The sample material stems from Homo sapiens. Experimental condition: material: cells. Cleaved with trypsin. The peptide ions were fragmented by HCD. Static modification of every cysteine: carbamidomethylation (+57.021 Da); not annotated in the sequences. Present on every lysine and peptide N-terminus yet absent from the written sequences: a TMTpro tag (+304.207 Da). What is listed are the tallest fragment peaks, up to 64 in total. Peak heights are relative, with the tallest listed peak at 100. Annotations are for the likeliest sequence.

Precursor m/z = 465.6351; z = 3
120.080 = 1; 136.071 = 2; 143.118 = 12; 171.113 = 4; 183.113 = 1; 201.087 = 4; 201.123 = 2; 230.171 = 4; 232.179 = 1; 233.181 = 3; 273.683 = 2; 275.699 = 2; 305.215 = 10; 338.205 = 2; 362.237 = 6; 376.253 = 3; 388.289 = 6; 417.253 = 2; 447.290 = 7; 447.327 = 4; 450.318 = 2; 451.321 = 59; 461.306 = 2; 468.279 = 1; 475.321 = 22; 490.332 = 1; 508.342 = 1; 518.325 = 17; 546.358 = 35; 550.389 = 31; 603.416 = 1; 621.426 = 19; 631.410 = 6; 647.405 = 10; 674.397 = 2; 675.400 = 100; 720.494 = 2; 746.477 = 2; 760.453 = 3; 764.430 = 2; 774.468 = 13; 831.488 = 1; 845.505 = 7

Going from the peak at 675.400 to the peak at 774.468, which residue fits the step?
Subtraction gives 99.068, which matches the residue mass of valine (V) (99.068).

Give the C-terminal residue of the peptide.
Lysine (K).

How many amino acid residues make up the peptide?
The peptide is 8 residues long.

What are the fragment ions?
y1 +K: 451.321
y2 +V: 550.389
y2++: 275.699
y3 +A: 621.426
y4 +V: 720.494
b1 +G: 362.237
b2 +L: 475.321
b3 +A: 546.358
b4 +E: 675.400
b5 +V: 774.468
b6 +A: 845.505
y3-H2O: 603.416
a2: 447.327
a4: 647.405
a5: 746.477
int(VA-CO): 143.118
int(VA): 171.113
int(AE): 201.087
cleaved tag: 305.215

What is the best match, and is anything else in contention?
* GLAEVAVK | 0.99

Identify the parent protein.
Nucleolar complex protein 3 homolog (NOC3L, Q8WTT2), residues 337 to 344.

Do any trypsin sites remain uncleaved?
No missed cleavages.

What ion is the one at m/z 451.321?
For m/z 451.321, the assignment is y1: the last residue (K), charge 1+.

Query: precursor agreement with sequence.
The m/z calculates to 465.6336, so the error is +3.2 ppm.